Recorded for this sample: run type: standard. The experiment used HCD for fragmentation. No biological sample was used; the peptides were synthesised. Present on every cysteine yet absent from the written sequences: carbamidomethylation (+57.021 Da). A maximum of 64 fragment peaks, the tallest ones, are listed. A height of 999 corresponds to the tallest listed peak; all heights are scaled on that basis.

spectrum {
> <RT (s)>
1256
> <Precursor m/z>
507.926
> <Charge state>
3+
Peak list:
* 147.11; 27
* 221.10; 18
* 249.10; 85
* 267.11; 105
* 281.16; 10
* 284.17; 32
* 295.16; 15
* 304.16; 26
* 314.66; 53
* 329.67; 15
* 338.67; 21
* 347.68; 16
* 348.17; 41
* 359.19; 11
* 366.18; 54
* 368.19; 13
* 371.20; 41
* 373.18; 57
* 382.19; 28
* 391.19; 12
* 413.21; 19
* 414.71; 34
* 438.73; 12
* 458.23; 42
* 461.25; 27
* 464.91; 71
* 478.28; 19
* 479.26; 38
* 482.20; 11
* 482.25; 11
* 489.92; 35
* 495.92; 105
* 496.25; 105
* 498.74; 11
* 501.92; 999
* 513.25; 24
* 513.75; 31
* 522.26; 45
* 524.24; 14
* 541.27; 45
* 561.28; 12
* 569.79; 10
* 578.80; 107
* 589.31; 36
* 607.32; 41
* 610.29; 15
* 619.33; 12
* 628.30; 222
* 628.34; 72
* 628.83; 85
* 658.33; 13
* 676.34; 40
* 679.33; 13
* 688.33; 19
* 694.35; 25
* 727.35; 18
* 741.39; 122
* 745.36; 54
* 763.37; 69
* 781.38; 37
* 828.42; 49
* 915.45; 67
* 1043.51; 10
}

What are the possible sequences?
{"EHVLQSSLSQEHK": "99%"}

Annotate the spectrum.
147.11 y1 +K, 284.17 y2 +H, 413.21 y3 +E, 541.27 y4 +Q, 628.30 y5 +S, 314.66 y5 2+, 741.39 y6 +L, 371.20 y6 2+, 828.42 y7 +S, 414.71 y7 2+, 915.45 y8 +S, 458.23 y8 2+, 1043.51 y9 +Q, 522.26 y9 2+, 578.80 y10 2+ +L, 628.34 y11 2+ +V, 464.91 y12 3+ +H, 267.11 b2 +EH, 366.18 b3 +V, 479.26 b4 +L, 607.32 b5 +Q, 304.16 b5 2+, 694.35 b6 +S, 347.68 b6 2+, 781.38 b7 +S, 391.19 b7 2+, 688.33 b12 2+, 524.24 y4-NH3, 610.29 y5-H2O, 513.25 y9-H2O 2+, 513.75 y9-NH3 2+, 569.79 y10-H2O 2+, 619.33 y11-H2O 2+, 249.10 b2-H2O, 348.17 b3-H2O, 461.25 b4-H2O, 589.31 b5-H2O, 295.16 b5-H2O 2+, 676.34 b6-H2O, 338.67 b6-H2O 2+, 763.37 b7-H2O, 382.19 b7-H2O 2+, 438.73 b8-H2O 2+, 482.25 b9-H2O 2+, 679.33 b12-H2O 2+, 501.92 parent-H2O 3+, 478.28 internal-HVLQ, 482.20 internal-SQEH, 628.83 y11 2+ iso1